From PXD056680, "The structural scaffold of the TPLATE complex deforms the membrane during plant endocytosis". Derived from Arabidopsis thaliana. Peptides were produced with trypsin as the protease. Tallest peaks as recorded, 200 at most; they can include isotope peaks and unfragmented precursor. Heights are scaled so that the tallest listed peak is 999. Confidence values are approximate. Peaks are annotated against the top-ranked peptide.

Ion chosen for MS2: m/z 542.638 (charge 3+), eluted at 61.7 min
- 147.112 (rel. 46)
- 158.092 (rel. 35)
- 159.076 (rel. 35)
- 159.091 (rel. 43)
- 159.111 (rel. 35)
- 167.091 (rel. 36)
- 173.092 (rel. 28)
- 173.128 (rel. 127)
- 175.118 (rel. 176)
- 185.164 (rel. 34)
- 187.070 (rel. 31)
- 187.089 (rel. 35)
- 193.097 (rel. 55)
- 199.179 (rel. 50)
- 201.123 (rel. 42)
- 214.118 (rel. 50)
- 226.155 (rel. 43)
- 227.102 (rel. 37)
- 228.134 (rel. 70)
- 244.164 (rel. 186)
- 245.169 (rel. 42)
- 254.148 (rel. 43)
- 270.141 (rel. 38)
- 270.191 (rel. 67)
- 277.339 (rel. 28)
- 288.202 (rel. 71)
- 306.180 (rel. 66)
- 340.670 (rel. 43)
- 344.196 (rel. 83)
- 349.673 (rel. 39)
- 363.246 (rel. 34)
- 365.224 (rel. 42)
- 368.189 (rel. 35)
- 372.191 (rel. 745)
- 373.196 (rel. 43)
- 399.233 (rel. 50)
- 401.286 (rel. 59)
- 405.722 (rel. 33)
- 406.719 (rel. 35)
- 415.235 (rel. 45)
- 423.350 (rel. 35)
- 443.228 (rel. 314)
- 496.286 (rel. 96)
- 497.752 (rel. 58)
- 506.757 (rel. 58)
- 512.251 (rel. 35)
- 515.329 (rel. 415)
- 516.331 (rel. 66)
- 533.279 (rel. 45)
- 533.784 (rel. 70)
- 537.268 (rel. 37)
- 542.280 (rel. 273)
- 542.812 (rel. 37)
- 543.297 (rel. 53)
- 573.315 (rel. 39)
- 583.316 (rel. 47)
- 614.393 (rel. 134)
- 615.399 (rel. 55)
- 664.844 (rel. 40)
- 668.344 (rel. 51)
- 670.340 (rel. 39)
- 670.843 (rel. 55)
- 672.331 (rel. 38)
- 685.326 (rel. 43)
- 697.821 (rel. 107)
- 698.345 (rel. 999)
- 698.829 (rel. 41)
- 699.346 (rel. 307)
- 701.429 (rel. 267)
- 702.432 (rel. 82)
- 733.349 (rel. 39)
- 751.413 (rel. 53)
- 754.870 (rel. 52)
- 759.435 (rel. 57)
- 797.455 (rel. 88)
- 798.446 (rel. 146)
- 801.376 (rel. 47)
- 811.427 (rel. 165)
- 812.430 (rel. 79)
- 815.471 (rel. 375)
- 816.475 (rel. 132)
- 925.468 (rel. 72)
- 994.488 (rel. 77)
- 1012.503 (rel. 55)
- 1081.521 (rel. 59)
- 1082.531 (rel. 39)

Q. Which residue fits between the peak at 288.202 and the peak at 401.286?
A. The observed gap, 113.084, agrees with the residue mass of leucine or isoleucine (L/I), 113.084.

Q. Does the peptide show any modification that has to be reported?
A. No reportable modification.

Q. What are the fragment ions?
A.
  175.118 y1
  288.202 y2
  401.286 y3
  515.329 y4
  614.393 y5
  701.429 y6
  815.471 y7
  270.191 b2
  496.286 b4
  583.316 b5
  698.345 b6
  349.673 b6²⁺
  811.427 b7
  925.468 b8
  1012.503 b9
  506.757 b9²⁺
  158.092 y1-NH3
  797.455 y7-H2O
  798.446 y7-NH3
  399.233 y7-H2O²⁺
  670.340 y12-NH3²⁺
  340.670 b6-H2O²⁺
  994.488 b9-H2O
  497.752 b9-H2O²⁺
  214.118 int(VN)
  227.102 int(PE)
  228.134 int(IN)
  516.331 y4 iso1
  615.399 y5 iso1
  670.843 y12-NH3²⁺ iso1
  699.346 b6 iso1
  702.432 y6 iso1
  812.430 b7 iso1
  816.475 y7 iso1

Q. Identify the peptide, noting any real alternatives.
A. RLPESDINSVNLLR 0.99